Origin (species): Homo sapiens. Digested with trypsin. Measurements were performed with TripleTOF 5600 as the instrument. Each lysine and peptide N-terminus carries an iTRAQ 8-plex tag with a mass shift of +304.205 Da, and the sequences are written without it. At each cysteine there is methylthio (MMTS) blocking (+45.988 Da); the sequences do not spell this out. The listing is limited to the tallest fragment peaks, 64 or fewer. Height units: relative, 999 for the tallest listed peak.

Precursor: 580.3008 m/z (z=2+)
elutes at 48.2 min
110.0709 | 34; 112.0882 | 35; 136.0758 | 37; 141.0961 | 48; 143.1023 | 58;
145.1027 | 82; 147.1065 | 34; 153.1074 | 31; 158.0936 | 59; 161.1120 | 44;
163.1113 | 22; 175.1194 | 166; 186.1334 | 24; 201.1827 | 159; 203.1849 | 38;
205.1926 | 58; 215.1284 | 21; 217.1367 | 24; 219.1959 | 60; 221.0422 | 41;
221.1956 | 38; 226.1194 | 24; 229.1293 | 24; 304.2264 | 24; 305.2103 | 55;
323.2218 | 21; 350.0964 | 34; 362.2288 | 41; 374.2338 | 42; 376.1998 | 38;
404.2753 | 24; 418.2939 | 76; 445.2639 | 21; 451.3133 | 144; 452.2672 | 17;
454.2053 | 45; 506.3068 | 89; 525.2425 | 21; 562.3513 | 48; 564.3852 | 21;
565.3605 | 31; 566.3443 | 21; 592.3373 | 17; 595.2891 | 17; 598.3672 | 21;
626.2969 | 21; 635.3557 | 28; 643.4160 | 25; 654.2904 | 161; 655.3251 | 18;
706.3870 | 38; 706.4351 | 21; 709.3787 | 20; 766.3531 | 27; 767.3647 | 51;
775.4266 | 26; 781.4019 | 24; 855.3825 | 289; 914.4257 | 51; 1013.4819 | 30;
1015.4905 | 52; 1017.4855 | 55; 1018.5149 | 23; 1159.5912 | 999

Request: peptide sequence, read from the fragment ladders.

Precursor (2+) at m/z 580.3008: neutral mass 1158.587 Da.

Starting from water plus a proton (19.018), the y series reads from the C-terminus:
y1 175.1194: +156.1016 = R
y? 506.3068: +331.1874 = unidentified residues
y? 635.3557: +129.0489 = E
y? 706.3870: +71.0313 = A
Taking the last y ion from MH+ leaves 453.21 = C(+45.99) with the terminal +304.21

b series, N-terminal end first, starting from the mass of a proton (1.007):
b1 454.2053: +453.1980 = C(+45.99) with the terminal +304.21
b2 525.2425: +71.0372 = A
b3 654.2904: +129.0479 = E
b4 767.3647: +113.0743 = L/I
b5 914.4257: +147.0610 = F
MH+ minus water minus the last b ion: 227.16 = a gap that could be A + R

Between the cleavages of b 914.4257 and y 175.1194, by the precursor mass: 71.06 = A

The peptide assignment is CAEIFAR, for which the calculated mass is 1158.583 Da. The steps do not tell L from I, so the letters chosen there are not shown by the ladders.

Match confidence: 0.99
Peaks accounted for: y1-NH3 (158.09) | y1 (175.12) | y2-NH3 (229.13) | intact tag (305.21) | y3-NH3 (376.20) | b1 (454.21) | y4 (506.31) | b2 (525.24) | a3 (626.30) | y5 (635.36) | b3 (654.29) | y6 (706.39) | b4 (767.36) | b5 (914.43) | parent (1159.59)